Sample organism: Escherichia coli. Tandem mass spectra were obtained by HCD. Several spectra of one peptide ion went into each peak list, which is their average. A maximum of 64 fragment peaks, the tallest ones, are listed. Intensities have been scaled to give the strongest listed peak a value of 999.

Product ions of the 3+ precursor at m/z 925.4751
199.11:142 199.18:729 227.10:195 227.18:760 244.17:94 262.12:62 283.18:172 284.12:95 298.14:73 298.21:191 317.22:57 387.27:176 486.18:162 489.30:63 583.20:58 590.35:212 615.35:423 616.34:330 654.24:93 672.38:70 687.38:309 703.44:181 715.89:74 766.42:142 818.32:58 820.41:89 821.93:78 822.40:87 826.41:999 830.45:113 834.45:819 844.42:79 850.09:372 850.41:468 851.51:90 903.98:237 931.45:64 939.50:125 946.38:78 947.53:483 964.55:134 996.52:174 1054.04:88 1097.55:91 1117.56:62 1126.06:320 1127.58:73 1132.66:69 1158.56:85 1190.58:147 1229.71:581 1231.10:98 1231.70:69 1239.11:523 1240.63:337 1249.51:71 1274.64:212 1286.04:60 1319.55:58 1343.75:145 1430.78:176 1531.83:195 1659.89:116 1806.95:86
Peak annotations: 199.11 = internal PE-CO | 199.18 = a2 | 227.10 = internal PE | 227.18 = b2 | 284.12 = internal PEG | 298.14 = internal APE | 298.21 = b3 | 486.18 = internal PEGSD | 615.35 = y12(2+) | 616.34 = y6 | 672.38 = y13(2+) | 715.89 = y14(2+) | 766.42 = y15(2+) | 821.93 = y16-NH3(2+) | 826.41 = y24(3+) | 830.45 = y16(2+) | 850.09 = y25(3+) | 850.41 = y25(3+) isotope | 903.98 = y17(2+) | 939.50 = y18(2+) | 996.52 = y19(2+) | 1054.04 = y20(2+) | 1097.55 = y21(2+) | 1117.56 = y22-NH3(2+) | 1126.06 = y22(2+) | 1132.66 = y11 | 1190.58 = y23(2+) | 1229.71 = y12 | 1239.11 = y24(2+) | 1274.64 = y25(2+) | 1343.75 = y13 | 1430.78 = y14 | 1531.83 = y15 | 1659.89 = y16 | 1806.95 = y17
Peptide candidates:
  IIAPEGSDNAFQTSNPKIFAGGDIVRG 98%
PTMs: none; Calculated mass: 2773.4035 Da; Intensity explained: 67%; Bonds covered: 16 of 26; Residues the ladder does not order: K17-G21, G22-G27